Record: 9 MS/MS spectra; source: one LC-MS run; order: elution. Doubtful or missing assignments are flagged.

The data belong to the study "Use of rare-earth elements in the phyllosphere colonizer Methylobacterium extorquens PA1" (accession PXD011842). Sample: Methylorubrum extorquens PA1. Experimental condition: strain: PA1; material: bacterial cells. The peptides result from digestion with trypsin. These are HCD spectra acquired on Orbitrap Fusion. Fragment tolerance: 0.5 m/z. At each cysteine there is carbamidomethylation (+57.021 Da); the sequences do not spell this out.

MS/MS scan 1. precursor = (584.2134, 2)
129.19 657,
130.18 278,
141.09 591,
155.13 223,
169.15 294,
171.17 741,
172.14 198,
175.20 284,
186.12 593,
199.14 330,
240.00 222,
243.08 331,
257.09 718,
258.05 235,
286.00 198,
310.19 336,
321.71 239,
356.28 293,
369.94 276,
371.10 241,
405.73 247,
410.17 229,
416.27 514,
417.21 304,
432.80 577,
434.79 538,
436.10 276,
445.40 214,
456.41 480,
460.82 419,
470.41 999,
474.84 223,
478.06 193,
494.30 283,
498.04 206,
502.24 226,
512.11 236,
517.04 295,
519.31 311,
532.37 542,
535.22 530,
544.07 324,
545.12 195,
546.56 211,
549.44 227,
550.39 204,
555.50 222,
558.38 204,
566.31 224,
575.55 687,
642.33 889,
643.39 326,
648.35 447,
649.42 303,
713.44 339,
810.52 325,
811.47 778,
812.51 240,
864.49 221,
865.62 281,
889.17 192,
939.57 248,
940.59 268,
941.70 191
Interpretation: no reliable match

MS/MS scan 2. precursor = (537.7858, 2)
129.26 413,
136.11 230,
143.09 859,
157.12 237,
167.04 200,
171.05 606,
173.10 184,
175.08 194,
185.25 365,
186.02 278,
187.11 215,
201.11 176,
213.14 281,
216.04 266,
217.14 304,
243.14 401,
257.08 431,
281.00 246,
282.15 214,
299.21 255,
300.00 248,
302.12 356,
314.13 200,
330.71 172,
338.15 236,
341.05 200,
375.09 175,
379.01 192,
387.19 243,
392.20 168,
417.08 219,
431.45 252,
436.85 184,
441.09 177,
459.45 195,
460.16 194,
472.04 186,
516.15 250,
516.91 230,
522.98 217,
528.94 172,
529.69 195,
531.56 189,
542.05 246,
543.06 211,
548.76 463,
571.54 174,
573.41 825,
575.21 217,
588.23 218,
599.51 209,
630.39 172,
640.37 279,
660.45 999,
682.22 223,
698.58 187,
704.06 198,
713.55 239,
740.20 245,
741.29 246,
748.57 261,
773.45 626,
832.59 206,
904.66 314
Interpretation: AVMLSPEATR
Match confidence: more likely than not
Peak assignments:
- y1 +R, 175.08
- y5, 573.41
- y6 +S, 660.45
- y6^2, 330.71
- y7 +L, 773.45
- y8 +M, 904.66
- b2 +AV, 171.05
- b3 +M, 302.12
- b6 +LSP, 599.51
- y1-H2O, 157.12
- a2, 143.09
- a4 or y7^2, 387.19
- p-H2O^2, 528.94

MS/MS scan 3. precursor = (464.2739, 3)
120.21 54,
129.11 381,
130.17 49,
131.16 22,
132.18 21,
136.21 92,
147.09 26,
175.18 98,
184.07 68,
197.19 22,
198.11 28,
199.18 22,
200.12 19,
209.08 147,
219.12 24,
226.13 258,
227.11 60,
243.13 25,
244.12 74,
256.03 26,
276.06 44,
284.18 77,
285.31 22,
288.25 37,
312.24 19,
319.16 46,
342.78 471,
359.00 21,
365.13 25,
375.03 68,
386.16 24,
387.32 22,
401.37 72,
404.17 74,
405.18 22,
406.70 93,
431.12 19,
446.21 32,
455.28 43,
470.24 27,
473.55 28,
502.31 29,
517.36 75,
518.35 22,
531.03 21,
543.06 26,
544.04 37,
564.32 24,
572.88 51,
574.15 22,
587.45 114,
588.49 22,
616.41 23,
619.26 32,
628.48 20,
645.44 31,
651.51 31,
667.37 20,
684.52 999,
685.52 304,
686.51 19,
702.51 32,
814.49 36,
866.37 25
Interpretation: unidentified

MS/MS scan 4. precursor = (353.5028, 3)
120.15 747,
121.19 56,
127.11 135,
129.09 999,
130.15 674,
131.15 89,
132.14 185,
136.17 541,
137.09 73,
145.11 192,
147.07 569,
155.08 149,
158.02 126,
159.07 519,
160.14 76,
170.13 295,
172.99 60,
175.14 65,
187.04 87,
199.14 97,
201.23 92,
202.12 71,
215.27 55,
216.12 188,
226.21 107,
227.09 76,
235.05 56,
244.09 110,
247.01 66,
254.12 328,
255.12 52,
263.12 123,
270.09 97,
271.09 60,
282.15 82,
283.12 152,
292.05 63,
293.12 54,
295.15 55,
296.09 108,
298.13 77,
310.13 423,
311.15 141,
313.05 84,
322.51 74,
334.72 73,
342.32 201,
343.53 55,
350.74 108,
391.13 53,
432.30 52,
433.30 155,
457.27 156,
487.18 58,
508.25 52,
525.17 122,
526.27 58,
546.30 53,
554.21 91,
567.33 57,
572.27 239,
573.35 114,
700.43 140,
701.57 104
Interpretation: DGWKDFYK
Match confidence: highly likely
Chemical formula: C51H67N11O14 | Order not fixed by the main ion series: D1-G2
Peak assignments:
- y1 +K, 147.07
- y2 +Y, 310.13
- y3 +F, 457.27
- y4 +D, 572.27
- y5 +K, 700.43
- y5^2, 350.74
- b2 +DG, 172.99
- b4 +WK, 487.18
- b4^2, 244.09
- y1-H2O, 129.09
- b2-H2O, 155.08
- a2, 145.11
- F immonium, 120.15
- Y immonium, 136.17
- W immonium, 159.07
- y4 isotope, 573.35

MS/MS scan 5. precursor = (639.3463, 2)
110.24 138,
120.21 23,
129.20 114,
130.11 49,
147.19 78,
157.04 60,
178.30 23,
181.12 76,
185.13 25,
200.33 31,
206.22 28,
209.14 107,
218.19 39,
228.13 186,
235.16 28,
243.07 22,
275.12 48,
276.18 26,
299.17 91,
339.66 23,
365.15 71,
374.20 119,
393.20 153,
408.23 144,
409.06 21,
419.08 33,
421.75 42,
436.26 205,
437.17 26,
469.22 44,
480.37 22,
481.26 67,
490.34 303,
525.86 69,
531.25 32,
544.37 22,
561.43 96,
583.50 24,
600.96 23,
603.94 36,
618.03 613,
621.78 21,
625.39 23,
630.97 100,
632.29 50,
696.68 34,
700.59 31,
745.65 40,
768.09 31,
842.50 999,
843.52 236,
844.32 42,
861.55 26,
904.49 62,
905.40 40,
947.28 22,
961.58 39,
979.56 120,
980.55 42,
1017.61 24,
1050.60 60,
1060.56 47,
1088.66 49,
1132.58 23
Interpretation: unknown

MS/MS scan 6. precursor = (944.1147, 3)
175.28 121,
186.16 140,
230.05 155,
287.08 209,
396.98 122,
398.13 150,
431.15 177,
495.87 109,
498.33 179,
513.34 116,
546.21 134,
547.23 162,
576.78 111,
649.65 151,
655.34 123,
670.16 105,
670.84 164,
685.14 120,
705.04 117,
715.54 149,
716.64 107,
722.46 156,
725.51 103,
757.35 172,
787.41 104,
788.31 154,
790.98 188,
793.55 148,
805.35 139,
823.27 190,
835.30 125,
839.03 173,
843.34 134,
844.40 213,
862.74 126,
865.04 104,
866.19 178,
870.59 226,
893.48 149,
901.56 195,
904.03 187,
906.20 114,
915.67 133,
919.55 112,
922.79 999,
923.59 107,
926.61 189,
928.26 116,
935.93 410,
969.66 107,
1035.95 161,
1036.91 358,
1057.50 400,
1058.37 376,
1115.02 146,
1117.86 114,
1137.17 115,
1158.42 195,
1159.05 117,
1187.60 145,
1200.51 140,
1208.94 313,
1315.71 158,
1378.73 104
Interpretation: no peptide assigned

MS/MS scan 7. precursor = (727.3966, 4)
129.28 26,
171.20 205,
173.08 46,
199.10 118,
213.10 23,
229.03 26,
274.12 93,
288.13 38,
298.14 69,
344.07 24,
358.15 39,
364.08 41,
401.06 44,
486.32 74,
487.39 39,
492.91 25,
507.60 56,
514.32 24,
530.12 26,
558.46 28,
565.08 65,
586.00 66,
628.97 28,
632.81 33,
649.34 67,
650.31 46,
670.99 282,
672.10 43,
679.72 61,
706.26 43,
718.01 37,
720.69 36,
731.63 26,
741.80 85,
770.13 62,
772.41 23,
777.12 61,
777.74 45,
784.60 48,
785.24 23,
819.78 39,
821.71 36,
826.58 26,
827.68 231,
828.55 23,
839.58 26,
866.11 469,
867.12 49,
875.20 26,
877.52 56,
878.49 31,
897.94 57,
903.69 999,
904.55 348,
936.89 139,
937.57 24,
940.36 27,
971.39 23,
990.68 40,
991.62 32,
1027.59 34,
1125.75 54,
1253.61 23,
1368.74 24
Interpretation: VVLDEEADRIEVVVPDDQLSLAIGRR
Match confidence: almost certain
Chemical formula: C125H212N36O43 | From protein: Transcription termination/antitermination protein NusA (nusA, A0A2N9AQV6) | Order not fixed by the main ion series: A7-R9, I10-V12, P15-L19, S20-R26
Peak assignments:
- y7, 772.41
- y12^2, 670.99
- y13^2 +V, 720.69
- y14^2 +V, 770.13
- y20^3, 741.80
- y22^3 +EE, 827.68
- y23^3 +D, 866.11
- y24^3 +L, 903.69
- y25^3 +V, 936.89
- b2 +VV, 199.10
- b9, 1027.59
- b12 +IEV, 1368.74
- a2, 171.20

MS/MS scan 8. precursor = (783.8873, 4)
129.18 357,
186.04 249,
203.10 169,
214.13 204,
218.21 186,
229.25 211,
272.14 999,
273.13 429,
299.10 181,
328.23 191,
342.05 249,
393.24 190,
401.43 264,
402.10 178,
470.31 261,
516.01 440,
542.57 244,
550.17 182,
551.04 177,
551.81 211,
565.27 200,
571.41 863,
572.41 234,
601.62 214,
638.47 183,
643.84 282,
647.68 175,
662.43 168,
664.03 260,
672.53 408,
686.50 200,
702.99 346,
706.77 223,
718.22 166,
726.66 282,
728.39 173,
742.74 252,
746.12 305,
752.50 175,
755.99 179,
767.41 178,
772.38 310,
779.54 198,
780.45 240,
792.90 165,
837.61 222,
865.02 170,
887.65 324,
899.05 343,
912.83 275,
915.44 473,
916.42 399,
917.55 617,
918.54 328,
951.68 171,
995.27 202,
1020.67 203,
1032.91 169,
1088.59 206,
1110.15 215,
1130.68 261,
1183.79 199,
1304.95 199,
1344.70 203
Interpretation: no peptide assigned

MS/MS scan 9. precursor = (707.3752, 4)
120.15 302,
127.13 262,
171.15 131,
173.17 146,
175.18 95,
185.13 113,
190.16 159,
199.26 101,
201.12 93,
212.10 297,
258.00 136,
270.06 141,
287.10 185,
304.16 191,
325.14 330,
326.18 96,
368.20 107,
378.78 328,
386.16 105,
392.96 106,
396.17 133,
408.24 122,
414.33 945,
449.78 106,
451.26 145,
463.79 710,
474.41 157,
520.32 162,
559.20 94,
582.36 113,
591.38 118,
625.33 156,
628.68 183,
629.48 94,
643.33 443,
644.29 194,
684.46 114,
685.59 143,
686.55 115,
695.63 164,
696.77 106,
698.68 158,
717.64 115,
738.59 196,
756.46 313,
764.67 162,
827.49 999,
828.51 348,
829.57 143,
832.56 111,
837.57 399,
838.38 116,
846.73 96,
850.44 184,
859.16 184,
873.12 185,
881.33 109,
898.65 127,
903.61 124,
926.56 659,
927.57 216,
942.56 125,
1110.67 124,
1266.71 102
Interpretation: no reliable match